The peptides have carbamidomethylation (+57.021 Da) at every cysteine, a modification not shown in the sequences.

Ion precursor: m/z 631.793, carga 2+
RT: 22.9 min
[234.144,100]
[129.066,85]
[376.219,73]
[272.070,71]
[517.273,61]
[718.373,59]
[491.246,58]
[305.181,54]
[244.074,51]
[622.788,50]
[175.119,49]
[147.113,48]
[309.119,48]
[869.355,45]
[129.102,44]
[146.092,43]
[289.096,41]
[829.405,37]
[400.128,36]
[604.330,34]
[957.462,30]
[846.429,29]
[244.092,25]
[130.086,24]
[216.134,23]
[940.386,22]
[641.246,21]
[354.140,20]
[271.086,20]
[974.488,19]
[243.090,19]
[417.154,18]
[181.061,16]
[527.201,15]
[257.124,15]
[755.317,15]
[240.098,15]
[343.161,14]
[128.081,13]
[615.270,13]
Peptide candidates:
* QCQQNLDAASK - 0.99
Calculated monoisotopic mass: 1261.5721 Da; Intensity explained: 69%; Backbone bonds with an ion: 9 of 10; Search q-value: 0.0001
Explained peaks:
[234.144,100] <y2>
[129.066,85] <unassigned>
[376.219,73] <y4>
[272.070,71] <b2-NH3>
[517.273,61] <unassigned>
[718.373,59] <y7>
[491.246,58] <y5>
[305.181,54] <y3>
[244.074,51] <unassigned>
[622.788,50] <prec-H2O²⁺>
[175.119,49] <unassigned>
[147.113,48] <y1>
[309.119,48] <unassigned>
[869.355,45] <b7-H2O>
[129.102,44] <y1-H2O>
[146.092,43] <unassigned>
[289.096,41] <b2>
[829.405,37] <y8-NH3>
[400.128,36] <b3-NH3>
[604.330,34] <y6>
[957.462,30] <y9-NH3>
[846.429,29] <y8>
[244.092,25] <unassigned>
[130.086,24] <y1-NH3>
[216.134,23] <y2-H2O>
[940.386,22] <b8-H2O>
[641.246,21] <b5-H2O>
[354.140,20] <unassigned>
[271.086,20] <b2-H2O>
[974.488,19] <y9>
[243.090,19] <unassigned>
[417.154,18] <b3>
[181.061,16] <unassigned>
[527.201,15] <b4-H2O>
[257.124,15] <int QQ>
[755.317,15] <b6-NH3>
[240.098,15] <unassigned>
[343.161,14] <int NLD>
[128.081,13] <unassigned>
[615.270,13] <unassigned>

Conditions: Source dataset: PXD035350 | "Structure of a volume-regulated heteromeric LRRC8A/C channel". Organisms in this study: Homo sapiens and Mus musculus. Peptides were produced with trypsin as the protease. The mass spectrometer used for acquisition was Orbitrap Exploris 480.